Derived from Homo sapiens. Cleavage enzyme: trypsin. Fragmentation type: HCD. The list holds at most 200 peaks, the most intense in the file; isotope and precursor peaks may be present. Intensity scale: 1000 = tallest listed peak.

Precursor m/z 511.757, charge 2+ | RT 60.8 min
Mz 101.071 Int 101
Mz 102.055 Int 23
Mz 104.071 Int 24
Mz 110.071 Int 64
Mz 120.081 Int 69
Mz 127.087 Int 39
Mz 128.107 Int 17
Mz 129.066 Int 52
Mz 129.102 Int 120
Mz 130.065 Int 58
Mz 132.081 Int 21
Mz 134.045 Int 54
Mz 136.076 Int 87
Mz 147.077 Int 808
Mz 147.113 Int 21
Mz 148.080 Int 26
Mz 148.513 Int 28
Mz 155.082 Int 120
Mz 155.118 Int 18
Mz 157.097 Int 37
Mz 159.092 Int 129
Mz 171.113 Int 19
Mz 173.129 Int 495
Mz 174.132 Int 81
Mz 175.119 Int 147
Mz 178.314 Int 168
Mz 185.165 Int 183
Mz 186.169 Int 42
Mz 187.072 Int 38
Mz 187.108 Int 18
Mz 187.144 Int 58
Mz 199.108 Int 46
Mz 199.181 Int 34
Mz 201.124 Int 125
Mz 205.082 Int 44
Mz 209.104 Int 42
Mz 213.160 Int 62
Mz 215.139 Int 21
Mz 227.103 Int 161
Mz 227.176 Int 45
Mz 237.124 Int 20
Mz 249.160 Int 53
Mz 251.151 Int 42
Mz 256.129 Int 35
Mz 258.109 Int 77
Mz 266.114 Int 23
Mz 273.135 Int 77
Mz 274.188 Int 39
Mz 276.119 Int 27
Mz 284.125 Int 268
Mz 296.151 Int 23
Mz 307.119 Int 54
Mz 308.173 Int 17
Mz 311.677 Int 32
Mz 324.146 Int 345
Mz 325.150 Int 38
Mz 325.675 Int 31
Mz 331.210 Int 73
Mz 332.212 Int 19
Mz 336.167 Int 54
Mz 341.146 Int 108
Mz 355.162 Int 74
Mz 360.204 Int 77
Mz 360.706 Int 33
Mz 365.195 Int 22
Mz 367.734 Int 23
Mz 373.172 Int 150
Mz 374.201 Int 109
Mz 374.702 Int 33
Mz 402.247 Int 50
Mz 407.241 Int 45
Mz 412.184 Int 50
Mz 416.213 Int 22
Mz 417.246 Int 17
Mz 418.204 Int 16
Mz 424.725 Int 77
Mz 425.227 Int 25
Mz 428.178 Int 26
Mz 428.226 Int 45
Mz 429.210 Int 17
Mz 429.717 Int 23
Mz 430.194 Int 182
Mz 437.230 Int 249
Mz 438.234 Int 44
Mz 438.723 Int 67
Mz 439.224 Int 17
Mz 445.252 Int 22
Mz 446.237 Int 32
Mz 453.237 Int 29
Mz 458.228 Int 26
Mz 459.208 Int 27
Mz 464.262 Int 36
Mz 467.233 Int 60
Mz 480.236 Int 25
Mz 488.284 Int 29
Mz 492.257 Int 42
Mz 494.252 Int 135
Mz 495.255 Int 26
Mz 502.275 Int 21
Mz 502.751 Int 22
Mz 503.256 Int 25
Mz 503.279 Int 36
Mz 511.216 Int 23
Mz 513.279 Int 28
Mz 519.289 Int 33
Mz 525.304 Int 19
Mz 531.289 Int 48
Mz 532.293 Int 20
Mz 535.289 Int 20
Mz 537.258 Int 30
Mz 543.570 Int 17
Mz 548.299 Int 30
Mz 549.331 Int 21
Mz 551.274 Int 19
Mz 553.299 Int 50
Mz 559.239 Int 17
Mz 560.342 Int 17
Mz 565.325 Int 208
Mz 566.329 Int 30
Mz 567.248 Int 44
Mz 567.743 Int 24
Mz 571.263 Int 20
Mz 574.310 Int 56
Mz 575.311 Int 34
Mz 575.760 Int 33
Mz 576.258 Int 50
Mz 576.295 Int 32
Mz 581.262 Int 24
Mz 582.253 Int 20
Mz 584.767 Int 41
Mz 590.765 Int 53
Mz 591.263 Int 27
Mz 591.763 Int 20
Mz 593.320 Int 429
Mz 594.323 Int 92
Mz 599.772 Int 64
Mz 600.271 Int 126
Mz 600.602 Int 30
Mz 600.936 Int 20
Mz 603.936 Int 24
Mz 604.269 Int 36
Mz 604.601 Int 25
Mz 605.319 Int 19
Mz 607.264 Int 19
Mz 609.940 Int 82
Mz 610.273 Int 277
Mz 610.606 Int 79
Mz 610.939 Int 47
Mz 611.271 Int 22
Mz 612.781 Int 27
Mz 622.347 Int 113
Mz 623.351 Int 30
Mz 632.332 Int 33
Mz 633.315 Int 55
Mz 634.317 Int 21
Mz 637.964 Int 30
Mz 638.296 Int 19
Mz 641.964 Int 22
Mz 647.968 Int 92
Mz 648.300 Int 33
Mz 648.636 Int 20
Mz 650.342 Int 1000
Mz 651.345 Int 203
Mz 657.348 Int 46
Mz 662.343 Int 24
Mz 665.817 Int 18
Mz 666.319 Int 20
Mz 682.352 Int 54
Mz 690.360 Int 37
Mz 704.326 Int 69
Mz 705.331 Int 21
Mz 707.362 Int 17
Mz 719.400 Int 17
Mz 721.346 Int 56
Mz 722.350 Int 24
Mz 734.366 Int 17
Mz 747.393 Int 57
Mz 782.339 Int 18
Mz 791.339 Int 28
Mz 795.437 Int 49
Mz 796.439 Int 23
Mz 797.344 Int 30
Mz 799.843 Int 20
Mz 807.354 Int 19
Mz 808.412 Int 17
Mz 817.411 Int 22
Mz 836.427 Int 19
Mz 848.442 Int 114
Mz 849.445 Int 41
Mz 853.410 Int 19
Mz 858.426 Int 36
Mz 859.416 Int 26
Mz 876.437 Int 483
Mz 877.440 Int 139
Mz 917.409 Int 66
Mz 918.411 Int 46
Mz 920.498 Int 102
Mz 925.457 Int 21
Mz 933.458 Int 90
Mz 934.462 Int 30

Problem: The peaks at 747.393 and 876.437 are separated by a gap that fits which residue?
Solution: Observed difference: 129.044. Matching residue: glutamate (E). Residue mass: 129.043.

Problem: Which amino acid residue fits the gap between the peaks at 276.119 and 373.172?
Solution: The spacing of 97.053 matches proline (P), whose residue mass is 97.053.

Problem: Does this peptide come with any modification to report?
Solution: None.

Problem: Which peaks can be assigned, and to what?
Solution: 147.077 = y2, 276.119 = y3, 373.172 = y4, 430.194 = y5, 836.427 = y9, 324.146 = b2, 437.230 = b3, 494.252 = b4, 593.320 = b5, 650.342 = b6, 325.675 = b6(2+), 747.393 = b7, 374.201 = b7(2+), 876.437 = b8, 438.723 = b8(2+), 933.458 = b9, 467.233 = b9(2+), 129.066 = y2-18, 258.109 = y3-18, 355.162 = y4-18, 412.184 = y5-18, 632.332 = b6-18, 365.195 = b7-18(2+), 858.426 = b8-18, 429.717 = b8-18(2+), 458.228 = b9-18(2+), 296.151 = a2, 565.325 = a5, 622.347 = a6, 719.400 = a7, 848.442 = a8, 502.751 = p-18(2+), 127.087 = int GP-28, 129.102 = int GV-28, 155.082 = int GP, 157.097 = int GV, 171.113 = int LG, 187.072 = int EG, 199.108 = int PE-28, 227.103 = int PE, 251.151 = int HL, 266.114 = int GPE-18, 284.125 = int GPE, 308.173 = int HLG, 341.146 = int GPEG, 407.241 = int HLGV, 102.055 = imm E, 110.071 = imm H, 159.092 = imm W, 148.080 = y2 M+1, 325.150 = b2 M+1, 374.702 = b7(2+) M+1, 438.234 = b3 M+1, 439.224 = b8(2+) M+1, 495.255 = b4 M+1, 503.256 = p-18(2+) M+1, 566.329 = a5 M+1, 594.323 = b5 M+1, 623.351 = a6 M+1, 651.345 = b6 M+1, 849.445 = a8 M+1, 877.440 = b8 M+1, 934.462 = b9 M+1

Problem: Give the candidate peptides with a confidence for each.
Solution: WHLGVGPEGA [almost certain]

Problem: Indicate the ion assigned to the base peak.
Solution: m/z: 650.342 | Ion: b6 | Description: the first 6 residues (WHLGVG), charge 1+

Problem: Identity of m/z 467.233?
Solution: Peak at m/z 467.233, assigned b9(2+): the first 9 residues (WHLGVGPEG), charge 2+.